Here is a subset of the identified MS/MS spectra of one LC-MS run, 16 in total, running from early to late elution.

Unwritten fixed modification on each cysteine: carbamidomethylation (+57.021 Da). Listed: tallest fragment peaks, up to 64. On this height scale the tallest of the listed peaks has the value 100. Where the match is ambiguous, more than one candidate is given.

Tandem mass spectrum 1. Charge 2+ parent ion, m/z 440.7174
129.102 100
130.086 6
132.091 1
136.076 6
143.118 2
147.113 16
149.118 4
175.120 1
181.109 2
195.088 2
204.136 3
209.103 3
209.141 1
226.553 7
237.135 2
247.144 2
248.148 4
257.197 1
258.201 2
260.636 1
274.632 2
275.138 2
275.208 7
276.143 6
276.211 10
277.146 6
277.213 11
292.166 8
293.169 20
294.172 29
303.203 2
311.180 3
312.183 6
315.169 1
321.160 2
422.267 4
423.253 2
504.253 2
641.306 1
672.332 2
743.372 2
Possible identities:
1) HATTHEGK | 0.90
Matched intensity: 46%
Cleavages seen: 5 of 7
Organism: Fervidobacterium pennivorans
Annotated peaks: 129.10 y1-H2O+, 130.09 y1-NH3+, 147.11 y1+, 181.11 a2+, 204.14 y2+, 209.10 b2+, 274.63 b5++, 315.17 y3-H2O+, 672.33 y6+, 743.37 y7+

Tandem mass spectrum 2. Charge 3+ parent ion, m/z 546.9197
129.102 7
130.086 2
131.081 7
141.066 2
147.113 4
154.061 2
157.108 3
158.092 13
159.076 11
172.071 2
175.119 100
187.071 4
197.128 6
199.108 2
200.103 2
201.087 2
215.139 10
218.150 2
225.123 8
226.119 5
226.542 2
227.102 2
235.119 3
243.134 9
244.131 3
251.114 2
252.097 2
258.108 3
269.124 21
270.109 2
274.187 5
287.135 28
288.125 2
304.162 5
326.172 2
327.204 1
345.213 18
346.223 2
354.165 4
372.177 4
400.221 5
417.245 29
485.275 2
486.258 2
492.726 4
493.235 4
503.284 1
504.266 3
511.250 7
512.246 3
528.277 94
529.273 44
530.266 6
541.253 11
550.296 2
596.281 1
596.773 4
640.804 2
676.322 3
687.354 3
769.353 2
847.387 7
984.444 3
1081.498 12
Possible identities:
1) TGEAAQPHCHFEVR | 0.99
Matched intensity: 35%
Cleavages seen: 11 of 13
Organism: Fervidobacterium pennivorans
Annotated peaks: 131.08 a2+, 141.07 b2-H2O+, 157.11 y1-H2O+, 158.09 y1-NH3+, 159.08 b2+, 175.12 y1+, 258.11 internal GEA, 270.11 b3-H2O+, 274.19 y2+, 492.73 y7++, 541.25 y8++, 550.30 y4+, 596.28 y9-H2O++, 596.77 y9-NH3++, 640.80 y10++, 676.32 y11++, 687.35 y5+, 769.35 y13++, 847.39 y6+, 984.44 y7+, 1081.50 y8+

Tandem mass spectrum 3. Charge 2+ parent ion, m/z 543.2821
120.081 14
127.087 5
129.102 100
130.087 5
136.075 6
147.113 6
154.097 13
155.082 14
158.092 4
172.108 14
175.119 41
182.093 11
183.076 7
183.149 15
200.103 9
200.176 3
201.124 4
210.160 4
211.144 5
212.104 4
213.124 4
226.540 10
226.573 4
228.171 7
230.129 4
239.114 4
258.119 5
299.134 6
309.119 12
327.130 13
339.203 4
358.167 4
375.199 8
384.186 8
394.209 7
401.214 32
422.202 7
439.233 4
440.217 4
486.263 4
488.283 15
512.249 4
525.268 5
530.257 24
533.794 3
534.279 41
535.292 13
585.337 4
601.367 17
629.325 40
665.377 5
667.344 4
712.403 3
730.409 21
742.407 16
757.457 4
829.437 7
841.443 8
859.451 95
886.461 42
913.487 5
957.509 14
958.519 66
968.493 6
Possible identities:
1) QAGSLVEPER | 0.99
Matched intensity: 37%
Cleavages seen: 7 of 9
Organism: Fervidobacterium pennivorans
Annotated peaks: 158.09 y1-NH3+, 172.11 a2+, 175.12 y1+, 182.09 b2-H2O+, 183.08 b2-NH3+, 200.10 b2+, 239.11 b3-H2O+, 327.13 b4-NH3+, 384.19 y3-NH3+, 401.21 y3+, 439.23 b5-H2O+, 440.22 b5-NH3+, 512.25 y4-H2O+, 530.26 y4+, 534.28 precursor-H2O++, 629.33 y5+, 667.34 b7-H2O+, 742.41 y6+, 829.44 y7+, 886.46 y8+
Likely co-fragmented peptide: KVEEIIAER (2+), giving 228.17 b2+, 375.20 y3+, 488.28 y4+, 601.37 y5+, 730.41 y6+, 859.45 y7+, 958.52 y8+

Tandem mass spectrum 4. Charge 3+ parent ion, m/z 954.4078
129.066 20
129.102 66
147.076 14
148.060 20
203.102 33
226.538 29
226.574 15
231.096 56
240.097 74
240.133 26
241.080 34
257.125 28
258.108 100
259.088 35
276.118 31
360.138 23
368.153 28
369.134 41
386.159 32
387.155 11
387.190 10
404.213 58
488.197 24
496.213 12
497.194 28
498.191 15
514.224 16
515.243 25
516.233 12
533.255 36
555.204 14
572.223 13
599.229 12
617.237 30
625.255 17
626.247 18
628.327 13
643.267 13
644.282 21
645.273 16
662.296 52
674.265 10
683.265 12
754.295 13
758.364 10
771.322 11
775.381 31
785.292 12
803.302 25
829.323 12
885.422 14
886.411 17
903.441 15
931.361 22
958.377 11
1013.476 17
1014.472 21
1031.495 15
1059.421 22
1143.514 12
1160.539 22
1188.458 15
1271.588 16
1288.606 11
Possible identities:
1) TEEQEGEQQEQEQQEQQIEEKQE | 0.99
Matched intensity: 59%
Cleavages seen: 19 of 22
Organism: Fervidobacterium pennivorans
Annotated peaks: 148.06 y1+, 203.10 a2+, 231.10 b2+, 257.13 internal QQ, 258.11 y2-H2O+, 259.09 y2-NH3+, 276.12 y2+, 360.14 b3+, 387.19 y3-NH3+, 404.21 y3+, 488.20 b4+, 514.22 internal QQEQ, 515.24 y4-H2O+, 516.23 y4-NH3+, 533.26 y4+, 599.23 b5-H2O+, 617.24 b5+, 644.28 y5-H2O+, 645.27 y5-NH3+, 662.30 y5+, 674.27 b6+, 775.38 y6+, 785.29 b7-H2O+, 803.30 b7+, 885.42 y7-H2O+, 886.41 y7-NH3+, 903.44 y7+, 931.36 b8+, 1014.47 y8-NH3+, 1031.50 y8+, 1059.42 b9+, 1143.51 y9-NH3+, 1160.54 y9+, 1188.46 b10+, 1288.61 y10+

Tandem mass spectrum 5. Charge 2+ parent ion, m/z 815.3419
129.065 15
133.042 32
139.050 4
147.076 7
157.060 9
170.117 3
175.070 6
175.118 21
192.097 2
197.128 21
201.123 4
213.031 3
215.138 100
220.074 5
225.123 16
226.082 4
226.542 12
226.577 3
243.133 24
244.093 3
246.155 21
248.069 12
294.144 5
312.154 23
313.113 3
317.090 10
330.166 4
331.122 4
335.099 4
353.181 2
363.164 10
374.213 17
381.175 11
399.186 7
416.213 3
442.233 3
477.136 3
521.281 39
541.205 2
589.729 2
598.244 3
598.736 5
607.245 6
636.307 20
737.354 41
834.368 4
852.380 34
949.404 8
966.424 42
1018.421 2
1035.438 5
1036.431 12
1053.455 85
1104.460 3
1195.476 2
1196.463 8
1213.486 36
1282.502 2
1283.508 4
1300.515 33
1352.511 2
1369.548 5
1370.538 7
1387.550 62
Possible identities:
1) EISSCSNDTDFQAR | 0.99
Matched intensity: 86%
Cleavages seen: 12 of 13
Organism: Fervidobacterium pennivorans
Annotated peaks: 133.04 immonium C(cam), 147.08 internal SS-CO, 157.06 internal SS-H2O, 175.07 internal SS, 175.12 y1+, 201.12 internal IS, 215.14 a2+, 220.07 internal SC-CO, 225.12 b2-H2O+, 243.13 b2+, 246.16 y2+, 248.07 internal SC, 312.15 b3-H2O+, 313.11 internal NDT-H2O, 317.09 internal SSC-H2O, 330.17 b3+, 331.12 internal NDT, 335.10 internal SSC, 374.21 y3+, 399.19 b4-H2O+, 477.14 internal CSND, 521.28 y4+, 598.24 y10-H2O++, 598.74 y10-NH3++, 607.25 y10++, 636.31 y5+, 737.35 y6+, 834.37 y7-H2O+, 852.38 y7+, 949.40 y8-NH3+, 966.42 y8+, 1035.44 y9-H2O+, 1036.43 y9-NH3+, 1053.46 y9+, 1195.48 y10-H2O+, 1196.46 y10-NH3+, 1213.49 y10+, 1282.50 y11-H2O+, 1300.52 y11+, 1369.55 y12-H2O+, 1387.55 y12+

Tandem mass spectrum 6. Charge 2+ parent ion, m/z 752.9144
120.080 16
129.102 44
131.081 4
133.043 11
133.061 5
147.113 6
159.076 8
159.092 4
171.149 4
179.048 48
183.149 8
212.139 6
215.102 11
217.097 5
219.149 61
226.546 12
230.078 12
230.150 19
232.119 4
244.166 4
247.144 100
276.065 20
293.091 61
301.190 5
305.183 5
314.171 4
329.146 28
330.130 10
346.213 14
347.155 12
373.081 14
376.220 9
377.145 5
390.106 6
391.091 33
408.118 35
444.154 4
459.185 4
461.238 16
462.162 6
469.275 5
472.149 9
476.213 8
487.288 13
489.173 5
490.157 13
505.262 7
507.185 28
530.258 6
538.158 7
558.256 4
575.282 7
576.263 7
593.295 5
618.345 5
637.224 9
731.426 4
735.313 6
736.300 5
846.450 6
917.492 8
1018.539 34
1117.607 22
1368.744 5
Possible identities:
1) SATKVTADIIEAGTK | 0.99
Matched intensity: 22%
Cleavages seen: 11 of 14
Organism: Fervidobacterium pennivorans
Annotated peaks: 129.10 y1-H2O+, 131.08 a2+, 147.11 y1+, 159.08 b2+, 230.15 y2-H2O+, 305.18 y3+, 376.22 y4+, 469.28 b5-H2O+, 487.29 b5+, 505.26 y5+, 618.35 y6+, 731.43 y7+, 846.45 y8+, 917.49 y9+, 1018.54 y10+, 1117.61 y11+

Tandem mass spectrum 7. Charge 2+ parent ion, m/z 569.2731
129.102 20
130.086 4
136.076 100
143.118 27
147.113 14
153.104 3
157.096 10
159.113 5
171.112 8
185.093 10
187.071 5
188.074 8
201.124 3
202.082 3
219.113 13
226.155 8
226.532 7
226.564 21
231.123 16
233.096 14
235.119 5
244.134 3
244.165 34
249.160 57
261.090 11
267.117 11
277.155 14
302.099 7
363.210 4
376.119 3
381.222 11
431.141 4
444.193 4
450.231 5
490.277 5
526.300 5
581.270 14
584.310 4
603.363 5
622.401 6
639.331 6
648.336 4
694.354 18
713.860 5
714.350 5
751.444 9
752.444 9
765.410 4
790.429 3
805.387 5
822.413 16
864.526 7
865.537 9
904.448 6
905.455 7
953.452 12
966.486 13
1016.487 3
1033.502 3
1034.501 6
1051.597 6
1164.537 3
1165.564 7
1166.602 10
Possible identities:
1) SPMQIMSSTR | 0.90
Matched intensity: 14%
Cleavages seen: 5 of 9
Organism: Fervidobacterium pennivorans
Annotated peaks: 157.10 a2+, 185.09 b2+, 444.19 b4+, 450.23 y4+, 581.27 y5+, 694.35 y6+, 805.39 y7-NH3+, 822.41 y7+, 953.45 y8+
Likely co-fragmented peptide: LYMEDGEIELKHPK (3+), giving 147.11 y1+, 244.17 y2+, 277.16 b2+, 381.22 y3+, 622.40 y5+, 751.44 y6+, 864.53 y7+

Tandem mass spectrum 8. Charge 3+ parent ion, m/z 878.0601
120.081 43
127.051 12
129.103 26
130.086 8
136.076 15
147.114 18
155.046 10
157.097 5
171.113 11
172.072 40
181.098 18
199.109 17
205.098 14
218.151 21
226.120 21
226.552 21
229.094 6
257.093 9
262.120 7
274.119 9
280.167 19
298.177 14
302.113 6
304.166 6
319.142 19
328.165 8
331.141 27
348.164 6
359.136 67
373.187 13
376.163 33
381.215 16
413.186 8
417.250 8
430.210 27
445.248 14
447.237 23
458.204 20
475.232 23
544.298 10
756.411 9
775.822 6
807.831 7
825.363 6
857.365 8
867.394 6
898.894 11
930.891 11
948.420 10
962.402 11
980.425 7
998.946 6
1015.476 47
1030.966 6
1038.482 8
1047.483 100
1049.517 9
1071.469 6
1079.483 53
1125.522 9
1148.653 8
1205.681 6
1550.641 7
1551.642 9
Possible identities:
1) GNFGVPTVFVSM[Oxidation]M[Oxidation]RDNGSCYYAK | 0.99
Matched intensity: 70%
Cleavages seen: 12 of 22
Organism: Fervidobacterium pennivorans
Annotated peaks: 120.08 immonium F, 129.10 y1-H2O+, 130.09 y1-NH3+, 136.08 immonium Y, 147.11 y1+, 155.05 b2-NH3+, 157.10 internal GV, 171.11 internal PT-CO, 172.07 b2+, 181.10 internal PT-H2O, 199.11 internal PT, 205.10 internal FG, 218.15 y2+, 262.12 internal NF, 280.17 internal VPT-H2O, 298.18 internal VPT, 302.11 b3-NH3+, 304.17 internal FGV, 319.14 b3+, 359.14 b4-NH3+, 376.16 b4+, 381.22 y3+, 445.25 internal PTVF, 447.24 a5+, 458.20 b5-NH3+, 475.23 b5+, 775.82 y13-CH4SO++, 807.83 y13++, 825.36 y14-CH4SO++, 857.37 y14++, 898.89 y15-CH4SO++, 930.89 y15++, 962.40 y8+, 980.43 y16++, 1047.48 y18-CH4SO++, 1079.48 y18++, 1550.64 y13-CH4SO+, 1551.64 y13-CH4SO+ 13C

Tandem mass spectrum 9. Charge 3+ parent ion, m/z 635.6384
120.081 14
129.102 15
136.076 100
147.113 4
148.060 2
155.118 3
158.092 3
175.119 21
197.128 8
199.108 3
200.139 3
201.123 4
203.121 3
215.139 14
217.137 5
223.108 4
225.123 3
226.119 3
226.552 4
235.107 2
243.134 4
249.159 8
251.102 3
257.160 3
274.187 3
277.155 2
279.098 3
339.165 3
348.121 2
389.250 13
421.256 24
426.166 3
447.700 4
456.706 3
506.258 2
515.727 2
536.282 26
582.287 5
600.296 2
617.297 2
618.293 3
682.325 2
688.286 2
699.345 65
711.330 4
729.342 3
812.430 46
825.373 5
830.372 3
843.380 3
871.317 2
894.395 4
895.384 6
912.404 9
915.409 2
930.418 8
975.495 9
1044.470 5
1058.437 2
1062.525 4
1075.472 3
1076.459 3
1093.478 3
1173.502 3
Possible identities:
1) ELNKDENSYLYDFVR | 0.99
Matched intensity: 78%
Cleavages seen: 11 of 14
Organism: Fervidobacterium pennivorans
Annotated peaks: 120.08 immonium F, 136.08 immonium Y, 158.09 y1-NH3+, 175.12 y1+, 215.14 a2+, 223.11 internal SY-CO, 225.12 b2-H2O+, 243.13 b2+, 249.16 internal YL-CO, 251.10 internal SY, 257.16 y2-NH3+, 274.19 y2+, 277.16 internal YL, 279.10 internal YD, 339.17 b3-H2O+, 421.26 y3+, 426.17 internal YDF, 456.71 b8-H2O++, 536.28 y4+, 582.29 b5-H2O+, 600.30 b5+, 682.33 y5-NH3+, 699.35 y5+, 711.33 b6-H2O+, 729.34 b6+, 812.43 y6+, 825.37 b7-H2O+, 843.38 b7+, 912.40 b8-H2O+, 930.42 b8+, 975.50 y7+, 1062.53 y8+, 1075.47 b9-H2O+, 1076.46 b9-NH3+, 1093.48 b9+

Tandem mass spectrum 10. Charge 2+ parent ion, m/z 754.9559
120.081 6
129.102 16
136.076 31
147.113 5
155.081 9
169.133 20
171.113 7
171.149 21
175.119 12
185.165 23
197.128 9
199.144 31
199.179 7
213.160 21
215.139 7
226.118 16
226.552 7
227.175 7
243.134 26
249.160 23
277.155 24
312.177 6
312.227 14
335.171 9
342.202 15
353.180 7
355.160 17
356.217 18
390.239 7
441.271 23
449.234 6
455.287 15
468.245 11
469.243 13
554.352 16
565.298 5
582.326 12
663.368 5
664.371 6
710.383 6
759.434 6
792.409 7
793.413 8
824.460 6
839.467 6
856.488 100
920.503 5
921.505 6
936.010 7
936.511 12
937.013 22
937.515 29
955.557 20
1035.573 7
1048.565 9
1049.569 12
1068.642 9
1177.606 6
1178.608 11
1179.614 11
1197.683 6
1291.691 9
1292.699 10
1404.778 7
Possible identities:
1) VVLELVPSGNLLQK | 0.99
Matched intensity: 40%
Cleavages seen: 7 of 13
Organism: Fervidobacterium pennivorans
Annotated peaks: 129.10 y1-H2O+, 147.11 y1+, 171.15 a2+, 199.14 b2+, 312.23 b3+, 342.20 internal VLE, 356.22 internal LEL, 441.27 b4+, 455.29 internal VLEL, 469.24 internal PSGNL, 554.35 b5+, 582.33 internal PSGNLL, 759.43 y7+, 839.47 y8-NH3+, 856.49 y8+, 955.56 y9+, 1068.64 y10+, 1197.68 y11+

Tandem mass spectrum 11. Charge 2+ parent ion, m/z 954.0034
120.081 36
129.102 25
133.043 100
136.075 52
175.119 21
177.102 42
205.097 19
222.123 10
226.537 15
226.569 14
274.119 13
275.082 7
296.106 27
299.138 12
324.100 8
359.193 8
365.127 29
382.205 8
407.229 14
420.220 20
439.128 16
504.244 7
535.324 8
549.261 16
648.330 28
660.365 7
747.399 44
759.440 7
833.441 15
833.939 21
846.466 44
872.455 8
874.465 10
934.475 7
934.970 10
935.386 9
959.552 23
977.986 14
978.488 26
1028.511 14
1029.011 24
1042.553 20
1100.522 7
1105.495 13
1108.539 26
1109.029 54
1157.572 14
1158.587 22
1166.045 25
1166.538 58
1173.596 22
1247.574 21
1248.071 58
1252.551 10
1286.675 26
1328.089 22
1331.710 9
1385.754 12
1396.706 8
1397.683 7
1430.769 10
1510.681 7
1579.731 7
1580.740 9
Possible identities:
1) STIGYVIMGLSSYKPYK | 0.90
Matched intensity: 15%
Cleavages seen: 8 of 16
Organism: Fervidobacterium pennivorans
Annotated peaks: 129.10 y1-H2O+, 136.08 immonium Y, 359.19 b4+, 407.23 y3+, 504.24 b5-H2O+, 535.32 y4+, 872.46 y7+, 1042.55 y9+, 1173.60 y10+, 1286.68 y11+, 1385.75 y12+
Likely co-fragmented peptide: GFCYDCTSSDRICNYLVVVESSAR (3+), giving 175.12 y1+, 205.10 b2+, 365.13 b3+, 420.22 y4+, 549.26 y5+, 648.33 y6+, 747.40 y7+, 846.47 y8+, 959.55 y9+

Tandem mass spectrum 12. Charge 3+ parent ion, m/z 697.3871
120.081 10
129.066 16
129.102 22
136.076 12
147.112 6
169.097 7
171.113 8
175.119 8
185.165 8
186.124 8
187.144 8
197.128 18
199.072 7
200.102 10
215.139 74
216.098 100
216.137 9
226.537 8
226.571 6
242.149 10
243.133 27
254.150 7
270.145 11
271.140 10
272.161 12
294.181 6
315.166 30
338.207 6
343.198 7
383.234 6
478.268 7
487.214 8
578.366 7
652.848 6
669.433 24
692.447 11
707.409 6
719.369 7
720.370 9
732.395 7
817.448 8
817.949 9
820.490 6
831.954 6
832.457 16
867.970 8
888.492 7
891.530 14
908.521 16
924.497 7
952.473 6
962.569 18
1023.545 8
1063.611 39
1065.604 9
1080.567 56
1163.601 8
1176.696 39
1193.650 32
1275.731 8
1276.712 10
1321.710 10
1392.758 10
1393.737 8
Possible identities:
1) TNVIGTDNVLTAAIEFGVKK | 0.99
Matched intensity: 36%
Cleavages seen: 11 of 19
Organism: Fervidobacterium pennivorans
Annotated peaks: 120.08 immonium F, 129.10 y1-H2O+, 147.11 y1+, 199.07 b2-NH3+, 216.10 b2+, 254.15 internal IGT-H2O, 272.16 internal IGT, 315.17 b3+, 578.37 y5+, 707.41 y6+, 820.49 y7+, 831.95 y16++, 888.49 y17++, 891.53 y8+, 962.57 y9+, 1063.61 y10+, 1176.70 y11+

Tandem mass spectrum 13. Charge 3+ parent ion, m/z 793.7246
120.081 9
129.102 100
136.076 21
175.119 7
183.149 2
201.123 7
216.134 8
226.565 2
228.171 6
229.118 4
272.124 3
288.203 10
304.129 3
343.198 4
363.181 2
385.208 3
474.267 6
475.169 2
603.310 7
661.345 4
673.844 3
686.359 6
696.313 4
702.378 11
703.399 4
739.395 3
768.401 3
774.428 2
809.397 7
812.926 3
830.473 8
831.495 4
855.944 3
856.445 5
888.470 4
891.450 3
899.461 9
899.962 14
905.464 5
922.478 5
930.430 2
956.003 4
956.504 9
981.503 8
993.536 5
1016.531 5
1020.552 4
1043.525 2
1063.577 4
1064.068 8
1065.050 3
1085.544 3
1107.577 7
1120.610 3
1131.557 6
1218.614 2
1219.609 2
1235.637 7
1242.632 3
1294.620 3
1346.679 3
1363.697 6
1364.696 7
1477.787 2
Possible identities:
1) MAHEVGALLYYDGANLNAIMGR | 0.99
Matched intensity: 17%
Cleavages seen: 11 of 21
Organism: Fervidobacterium pennivorans
Annotated peaks: 136.08 immonium Y, 175.12 y1+, 363.18 y3+, 661.35 y6+, 696.31 b7+, 774.43 y7+, 809.40 b8+, 888.47 y8+, 922.48 b9+, 1016.53 y10+, 1085.54 b10+, 1131.56 y11+, 1294.62 y12+

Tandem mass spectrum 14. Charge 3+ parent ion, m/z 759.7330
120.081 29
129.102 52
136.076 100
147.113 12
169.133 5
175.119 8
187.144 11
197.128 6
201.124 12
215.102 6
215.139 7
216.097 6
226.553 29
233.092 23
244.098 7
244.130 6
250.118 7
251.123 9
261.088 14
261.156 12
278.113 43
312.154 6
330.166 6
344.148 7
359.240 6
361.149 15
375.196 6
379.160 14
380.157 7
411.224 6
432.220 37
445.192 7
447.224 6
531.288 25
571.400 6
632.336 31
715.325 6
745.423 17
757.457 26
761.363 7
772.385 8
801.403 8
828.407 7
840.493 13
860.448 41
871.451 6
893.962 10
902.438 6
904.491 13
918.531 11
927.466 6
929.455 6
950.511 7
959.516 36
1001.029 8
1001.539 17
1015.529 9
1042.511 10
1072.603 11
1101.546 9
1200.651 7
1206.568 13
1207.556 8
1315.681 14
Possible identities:
1) VDTEKLDTLMNLM[Oxidation]GELVIAR | 0.90
Matched intensity: 11%
Cleavages seen: 9 of 19
Organism: Fervidobacterium pennivorans
Annotated peaks: 175.12 y1+, 215.10 b2+, 359.24 y3+, 445.19 b4+, 757.46 y7+, 801.40 b7+, 840.49 y8-CH4SO+, 902.44 b8+, 904.49 y8+, 1015.53 b9+

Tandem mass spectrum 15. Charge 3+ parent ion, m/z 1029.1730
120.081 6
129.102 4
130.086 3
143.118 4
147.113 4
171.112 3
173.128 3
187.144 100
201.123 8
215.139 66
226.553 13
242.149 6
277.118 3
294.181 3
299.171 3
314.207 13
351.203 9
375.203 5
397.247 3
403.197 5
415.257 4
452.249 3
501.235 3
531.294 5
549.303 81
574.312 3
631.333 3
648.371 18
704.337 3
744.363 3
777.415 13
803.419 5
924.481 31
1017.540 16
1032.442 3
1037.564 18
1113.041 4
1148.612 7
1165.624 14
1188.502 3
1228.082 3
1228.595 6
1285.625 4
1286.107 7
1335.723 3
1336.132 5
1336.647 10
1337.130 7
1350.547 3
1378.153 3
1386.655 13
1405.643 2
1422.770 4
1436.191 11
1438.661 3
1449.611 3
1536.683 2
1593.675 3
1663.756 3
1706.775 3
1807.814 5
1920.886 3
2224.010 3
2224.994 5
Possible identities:
1) TIVTTDMVRPMCEESGIQLFEVPTGFK | 0.99
Matched intensity: 83%
Cleavages seen: 19 of 26
Organism: Fervidobacterium pennivorans
Annotated peaks: 120.08 immonium F, 129.10 y1-H2O+, 130.09 y1-NH3+, 143.12 internal GI-CO, 147.11 y1+, 171.11 internal GI, 173.13 internal VT-CO, 187.14 a2+, 201.12 internal VT, 215.14 b2+, 242.15 internal IQ, 277.12 internal FE, 294.18 y2+, 299.17 internal GIQ, 314.21 b3+, 351.20 y3+, 397.25 b4-H2O+, 403.20 internal PTGF, 415.26 b4+, 452.25 y4+, 531.29 y5-H2O+, 549.30 y5+, 574.31 y10-H2O++, 631.33 b6+, 648.37 y6+, 744.36 b7-H2O+, 777.42 y7+, 924.48 y8+, 1017.54 b9+, 1037.56 y9+, 1113.04 y19++, 1165.62 y10+, 1335.72 y12+, 1336.13 y23++, 1378.15 y24-NH3++, 1386.66 y24++, 1422.77 y13+, 1436.19 y25++, 1663.76 b14+, 1807.81 b16+, 1920.89 b17+

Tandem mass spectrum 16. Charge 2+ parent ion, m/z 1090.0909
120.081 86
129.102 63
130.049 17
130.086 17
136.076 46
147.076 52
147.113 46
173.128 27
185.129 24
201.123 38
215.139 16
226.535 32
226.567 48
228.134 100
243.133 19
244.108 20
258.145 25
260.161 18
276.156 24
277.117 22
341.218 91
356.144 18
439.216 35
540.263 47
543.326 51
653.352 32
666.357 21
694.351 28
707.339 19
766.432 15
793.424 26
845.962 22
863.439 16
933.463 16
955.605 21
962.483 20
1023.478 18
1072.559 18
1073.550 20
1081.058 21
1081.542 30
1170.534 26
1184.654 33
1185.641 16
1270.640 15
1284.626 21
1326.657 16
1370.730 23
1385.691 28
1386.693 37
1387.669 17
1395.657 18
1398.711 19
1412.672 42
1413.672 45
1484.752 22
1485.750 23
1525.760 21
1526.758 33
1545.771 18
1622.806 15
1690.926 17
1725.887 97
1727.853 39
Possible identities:
1) LNLIPEEWGGDTIVVPISAR | 0.90
Matched intensity: 23%
Cleavages seen: 7 of 19
Organism: Fervidobacterium pennivorans
Annotated peaks: 228.13 b2+, 341.22 b3+, 356.14 internal PEE, 543.33 y5+, 863.44 y16++, 955.61 y9+, 1184.65 y12+, 1370.73 y13+, 1725.89 y16+

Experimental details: Material from Fervidobacterium pennivorans DSM 9078 was analysed. Experimental condition: strain: DSM 9078; genome: CP003260. The proteins underwent trypsin digestion. Instrument used: Orbitrap Exploris 480.